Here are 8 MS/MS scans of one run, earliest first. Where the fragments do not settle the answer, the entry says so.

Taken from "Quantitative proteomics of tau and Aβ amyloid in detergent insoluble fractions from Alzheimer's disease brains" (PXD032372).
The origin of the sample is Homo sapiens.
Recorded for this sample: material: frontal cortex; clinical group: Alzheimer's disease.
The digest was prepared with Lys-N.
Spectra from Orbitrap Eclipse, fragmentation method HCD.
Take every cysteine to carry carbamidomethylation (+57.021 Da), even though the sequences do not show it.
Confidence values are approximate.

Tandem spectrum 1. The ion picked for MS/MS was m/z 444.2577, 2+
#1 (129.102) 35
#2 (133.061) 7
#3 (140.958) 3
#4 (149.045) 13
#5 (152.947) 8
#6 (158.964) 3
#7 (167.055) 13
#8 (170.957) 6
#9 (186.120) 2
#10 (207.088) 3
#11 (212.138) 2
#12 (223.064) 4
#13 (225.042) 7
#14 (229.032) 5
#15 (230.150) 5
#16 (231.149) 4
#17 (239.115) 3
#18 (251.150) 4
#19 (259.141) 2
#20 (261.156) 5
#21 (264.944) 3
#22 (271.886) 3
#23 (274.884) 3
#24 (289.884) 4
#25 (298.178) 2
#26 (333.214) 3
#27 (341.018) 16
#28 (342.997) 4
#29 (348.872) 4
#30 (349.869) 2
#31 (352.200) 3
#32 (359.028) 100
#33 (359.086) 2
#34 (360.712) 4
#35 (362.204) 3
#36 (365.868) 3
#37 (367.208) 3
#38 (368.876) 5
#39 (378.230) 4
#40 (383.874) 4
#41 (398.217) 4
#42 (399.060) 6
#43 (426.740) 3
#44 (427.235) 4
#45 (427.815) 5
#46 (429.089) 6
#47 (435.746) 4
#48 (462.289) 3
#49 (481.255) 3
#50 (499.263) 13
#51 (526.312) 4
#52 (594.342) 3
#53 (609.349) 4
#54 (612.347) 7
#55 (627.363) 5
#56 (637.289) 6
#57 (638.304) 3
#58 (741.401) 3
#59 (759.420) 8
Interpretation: KFLHTKN (confidence 99%)
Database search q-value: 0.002
From protein: Dynamin-1-like protein (DNM1L, O00429)
Precursor neutral mass: 886.501 Da
Matched peaks: y1 (133.06) | y2 (261.16) | y3 (362.20) | y4 (499.26) | y5 (612.35) | y6 (759.42) | b4 (526.31) | b5 (627.36) | b6++ (378.23) | y4-H2O (481.26) | y5-H2O (594.34) | y6-H2O (741.40) | b5-H2O (609.35) | precursor-NH3++ (435.75)

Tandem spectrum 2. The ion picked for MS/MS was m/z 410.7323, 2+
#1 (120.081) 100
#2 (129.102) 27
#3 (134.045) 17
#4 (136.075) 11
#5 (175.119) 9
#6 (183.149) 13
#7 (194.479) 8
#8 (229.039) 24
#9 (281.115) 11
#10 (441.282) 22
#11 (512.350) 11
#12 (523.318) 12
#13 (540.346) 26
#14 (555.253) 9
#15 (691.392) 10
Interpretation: KNVVVFD (confidence 80%); something unlisted (confidence 20%)
Precursor neutral mass: 819.450 Da
Matched peaks: y1 (134.05) | y2 (281.12) | b4 (441.28) | b5 (540.35) | b5-NH3 (523.32) | immonium F (120.08)

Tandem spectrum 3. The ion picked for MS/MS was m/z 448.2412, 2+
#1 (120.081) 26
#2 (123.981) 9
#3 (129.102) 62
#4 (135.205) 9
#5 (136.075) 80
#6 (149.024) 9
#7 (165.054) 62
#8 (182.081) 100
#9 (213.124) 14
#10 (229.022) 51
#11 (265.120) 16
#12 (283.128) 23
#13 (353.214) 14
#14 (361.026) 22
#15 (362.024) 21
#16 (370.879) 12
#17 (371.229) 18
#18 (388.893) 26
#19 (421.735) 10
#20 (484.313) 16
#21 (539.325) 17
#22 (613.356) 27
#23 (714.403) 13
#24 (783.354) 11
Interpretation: KIELETY (confidence 90%)
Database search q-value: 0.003
From protein: Coiled-coil domain-containing protein 6 (CCDC6, Q16204)
Precursor neutral mass: 894.468 Da
Matched peaks: y1 (182.08) | y2 (283.13) | b3 (371.23) | b4 (484.31) | b5 (613.36) | b6 (714.40) | y2-H2O (265.12) | b3-H2O (353.21) | immonium Y (136.08)

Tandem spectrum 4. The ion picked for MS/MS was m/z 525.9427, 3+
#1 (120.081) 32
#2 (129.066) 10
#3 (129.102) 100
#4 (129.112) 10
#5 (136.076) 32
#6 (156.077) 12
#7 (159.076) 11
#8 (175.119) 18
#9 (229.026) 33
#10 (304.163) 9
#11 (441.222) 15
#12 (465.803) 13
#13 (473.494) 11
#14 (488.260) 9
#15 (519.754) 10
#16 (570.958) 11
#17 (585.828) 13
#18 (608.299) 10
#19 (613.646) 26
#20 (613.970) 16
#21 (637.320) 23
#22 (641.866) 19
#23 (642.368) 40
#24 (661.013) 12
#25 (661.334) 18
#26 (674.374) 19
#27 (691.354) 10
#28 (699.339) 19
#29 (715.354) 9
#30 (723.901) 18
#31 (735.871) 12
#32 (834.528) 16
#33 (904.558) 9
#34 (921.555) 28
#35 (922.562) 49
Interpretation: KKEQEQMLKEER (confidence 85%); something unlisted (confidence 15%)
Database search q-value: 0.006
From protein: Chromatin remodeling regulator CECR2 (CECR2, Q9BXF3)
Precursor neutral mass: 1574.806 Da
Matched peaks: y1 (175.12) | y2 (304.16) | y5 (674.37) | b2++ (129.10) | y11-H2O++ (715.35) | immonium R (129.11)

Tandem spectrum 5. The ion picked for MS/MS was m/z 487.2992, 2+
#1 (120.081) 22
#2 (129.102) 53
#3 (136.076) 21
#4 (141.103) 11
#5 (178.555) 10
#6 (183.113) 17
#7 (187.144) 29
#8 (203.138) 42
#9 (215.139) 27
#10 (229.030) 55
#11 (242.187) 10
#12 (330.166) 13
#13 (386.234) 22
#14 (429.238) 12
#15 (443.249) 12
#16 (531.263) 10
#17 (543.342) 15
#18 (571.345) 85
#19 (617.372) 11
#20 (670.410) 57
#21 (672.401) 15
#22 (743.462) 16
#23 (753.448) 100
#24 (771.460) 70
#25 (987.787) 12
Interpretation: KLSEIVTLA (confidence 95%)
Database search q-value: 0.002
From protein: Succinate--CoA ligase [ADP-forming] subunit beta, mitochondrial (SUCLA2, Q9P2R7)
Precursor neutral mass: 972.584 Da
Matched peaks: y2 (203.14) | b2 (242.19) | b5 (571.35) | b6 (670.41) | b7 (771.46) | b7++ (386.23) | b7-H2O (753.45) | a7 (743.46) | int TL-CO (187.14) | int TL (215.14) | int LSE (330.17) | int SEIV (429.24) | int LSEI (443.25)

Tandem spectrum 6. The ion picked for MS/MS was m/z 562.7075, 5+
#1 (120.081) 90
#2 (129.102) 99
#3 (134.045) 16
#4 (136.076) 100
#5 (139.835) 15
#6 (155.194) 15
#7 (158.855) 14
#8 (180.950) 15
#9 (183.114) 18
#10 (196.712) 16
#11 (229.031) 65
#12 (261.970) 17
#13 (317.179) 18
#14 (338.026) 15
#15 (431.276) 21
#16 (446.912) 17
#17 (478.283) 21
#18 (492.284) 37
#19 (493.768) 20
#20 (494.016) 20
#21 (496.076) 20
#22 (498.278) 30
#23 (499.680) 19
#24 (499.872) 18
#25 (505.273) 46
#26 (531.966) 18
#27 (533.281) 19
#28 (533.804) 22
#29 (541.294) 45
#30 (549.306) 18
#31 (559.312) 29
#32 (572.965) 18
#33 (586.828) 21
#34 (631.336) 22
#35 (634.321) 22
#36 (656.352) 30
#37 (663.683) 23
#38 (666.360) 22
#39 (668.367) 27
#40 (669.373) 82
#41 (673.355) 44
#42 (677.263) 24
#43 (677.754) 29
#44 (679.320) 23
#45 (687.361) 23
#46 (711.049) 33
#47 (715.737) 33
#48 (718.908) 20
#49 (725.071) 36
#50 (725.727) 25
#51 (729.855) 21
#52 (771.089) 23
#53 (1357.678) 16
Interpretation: none found
Precursor neutral mass: 2808.501 Da

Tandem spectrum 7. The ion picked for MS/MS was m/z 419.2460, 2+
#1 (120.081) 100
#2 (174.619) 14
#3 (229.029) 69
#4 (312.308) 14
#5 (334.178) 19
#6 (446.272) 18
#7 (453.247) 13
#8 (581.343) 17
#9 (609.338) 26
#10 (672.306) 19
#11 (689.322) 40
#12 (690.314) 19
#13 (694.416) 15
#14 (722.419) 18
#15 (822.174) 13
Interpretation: KFGLYLP (confidence 75%); something unlisted (confidence 25%)
Precursor neutral mass: 836.477 Da
Matched peaks: b4 (446.27) | b5 (609.34) | b6 (722.42) | a5 (581.34) | int GLY (334.18) | immonium F (120.08)

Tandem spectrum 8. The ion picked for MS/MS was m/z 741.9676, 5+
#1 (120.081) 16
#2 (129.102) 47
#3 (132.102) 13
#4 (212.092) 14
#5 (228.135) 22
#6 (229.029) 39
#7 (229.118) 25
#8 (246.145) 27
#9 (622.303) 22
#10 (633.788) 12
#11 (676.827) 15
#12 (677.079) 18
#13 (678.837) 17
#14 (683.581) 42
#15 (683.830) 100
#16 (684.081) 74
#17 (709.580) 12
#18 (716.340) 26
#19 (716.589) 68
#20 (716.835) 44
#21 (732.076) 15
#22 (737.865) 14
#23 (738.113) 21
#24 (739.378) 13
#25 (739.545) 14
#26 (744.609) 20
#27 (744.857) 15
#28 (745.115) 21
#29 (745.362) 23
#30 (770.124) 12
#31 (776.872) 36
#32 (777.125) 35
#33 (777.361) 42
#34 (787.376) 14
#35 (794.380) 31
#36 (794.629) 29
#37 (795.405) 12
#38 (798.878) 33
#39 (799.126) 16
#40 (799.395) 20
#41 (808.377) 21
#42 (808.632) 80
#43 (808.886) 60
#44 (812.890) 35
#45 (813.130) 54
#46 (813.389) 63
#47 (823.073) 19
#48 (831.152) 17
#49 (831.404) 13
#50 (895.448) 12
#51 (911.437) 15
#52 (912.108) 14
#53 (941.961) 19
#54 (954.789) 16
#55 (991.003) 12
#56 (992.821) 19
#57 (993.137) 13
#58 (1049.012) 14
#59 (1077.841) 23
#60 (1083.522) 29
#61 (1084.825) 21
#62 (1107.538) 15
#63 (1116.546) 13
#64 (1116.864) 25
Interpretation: not identified
Precursor neutral mass: 3704.802 Da